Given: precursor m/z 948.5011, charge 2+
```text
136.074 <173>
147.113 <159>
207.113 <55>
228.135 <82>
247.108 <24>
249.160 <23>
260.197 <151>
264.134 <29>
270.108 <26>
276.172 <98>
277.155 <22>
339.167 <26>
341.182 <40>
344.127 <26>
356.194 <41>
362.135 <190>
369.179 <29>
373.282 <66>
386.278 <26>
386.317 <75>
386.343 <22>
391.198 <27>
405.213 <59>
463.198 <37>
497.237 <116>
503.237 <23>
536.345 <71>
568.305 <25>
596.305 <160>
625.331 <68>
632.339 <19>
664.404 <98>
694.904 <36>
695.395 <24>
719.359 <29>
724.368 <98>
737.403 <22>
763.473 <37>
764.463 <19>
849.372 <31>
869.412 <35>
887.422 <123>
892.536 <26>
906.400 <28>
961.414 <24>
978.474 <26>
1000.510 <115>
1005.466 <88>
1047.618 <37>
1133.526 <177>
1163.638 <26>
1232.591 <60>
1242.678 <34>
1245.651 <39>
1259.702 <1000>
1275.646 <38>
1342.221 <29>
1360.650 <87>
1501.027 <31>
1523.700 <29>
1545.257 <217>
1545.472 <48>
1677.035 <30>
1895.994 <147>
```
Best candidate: [Gln->pyro-Glu]-QYSFKPDGVQVQYILK
Estimated probability: 99%
Also possible: -
Modifications: cyclisation to pyroglutamate on the N-terminus
Calculated monoisotopic mass: 1894.9829 Da
Precursor error: +2.5 ppm
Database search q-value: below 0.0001
Neutral mass: 1894.988 Da
Annotation: 147.113 (y1), 260.197 (y2), 373.282 (y3), 536.345 (y4), 664.404 (y5), 763.473 (y6), 1047.618 (y9), 1259.702 (y11), 362.135 (b3), 849.372 (b7), 906.400 (b8), 1005.466 (b9), 503.237 (b9 2+), 1133.526 (b10), 1232.591 (b11), 1360.650 (b12), 1523.700 (b13), 1242.678 (y11-NH3), 344.127 (b3-H2O), 247.108 (a2), 1895.994 (p), 228.135 (int(VQ)), 249.160 (int(YI-CO)), 270.108 (int(PDG)), 276.172 (int(FK)), 277.155 (int(YI)), 341.182 (int(KPD)), 356.194 (int(QVQ)), 369.179 (int(PDGV)), 391.198 (int(VQY)), 405.213 (int(QYI)), 497.237 (int(PDGVQ)), 596.305 (int(PDGVQV)), 136.074 (Y immonium)

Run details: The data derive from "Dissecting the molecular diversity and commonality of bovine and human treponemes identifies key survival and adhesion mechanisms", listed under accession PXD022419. Conditions of this sample: organism: Treponema phagedenis; material: cell pellet. Peptides were produced with trypsin as the protease. Measured on Q Exactive.